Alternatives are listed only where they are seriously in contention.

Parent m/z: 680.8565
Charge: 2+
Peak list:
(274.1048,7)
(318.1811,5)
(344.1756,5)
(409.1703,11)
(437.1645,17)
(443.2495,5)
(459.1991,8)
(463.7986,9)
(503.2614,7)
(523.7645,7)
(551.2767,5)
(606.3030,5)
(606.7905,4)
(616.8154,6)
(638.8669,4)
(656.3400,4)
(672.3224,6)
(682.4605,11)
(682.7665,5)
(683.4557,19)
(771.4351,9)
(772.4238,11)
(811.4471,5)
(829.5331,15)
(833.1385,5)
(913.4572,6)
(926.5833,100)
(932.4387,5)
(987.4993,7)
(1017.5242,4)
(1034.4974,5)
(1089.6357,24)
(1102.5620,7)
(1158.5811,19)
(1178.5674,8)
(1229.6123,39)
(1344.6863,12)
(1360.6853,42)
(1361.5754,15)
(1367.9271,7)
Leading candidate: IETVNK[+86.0368]SWNAL (fairly high, 90%)
Modifications: hydroxyisobutyrylation on K6 | Calculated monoisotopic mass: 1359.7034 Da | Precursor error: -3.7 ppm | Explained intensity: 22% | Backbone bonds with an ion: 6 of 10 | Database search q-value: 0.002 | Organism: Mus musculus
Fragment assignments: 344.18 b_3, 443.25 b_4, 459.20 SWNA internal, 503.26 y_4, 551.28 y_9-NH3++, 606.30 b_10-H2O++, 606.79 b_10-NH3++, 771.44 b_6, 1017.52 y_8, 1158.58 b_9, 1229.61 b_10

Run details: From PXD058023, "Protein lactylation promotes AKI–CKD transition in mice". The sample comes from Mus musculus. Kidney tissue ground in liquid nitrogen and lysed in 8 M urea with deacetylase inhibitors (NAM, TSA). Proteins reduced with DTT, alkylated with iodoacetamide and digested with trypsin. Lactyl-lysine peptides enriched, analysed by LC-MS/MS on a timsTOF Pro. The proteins were cleaved with trypsin. The measurements were made on timsTOF Pro. Where isotope peaks gave a fragment's charge, it was converted to its singly charged m/z.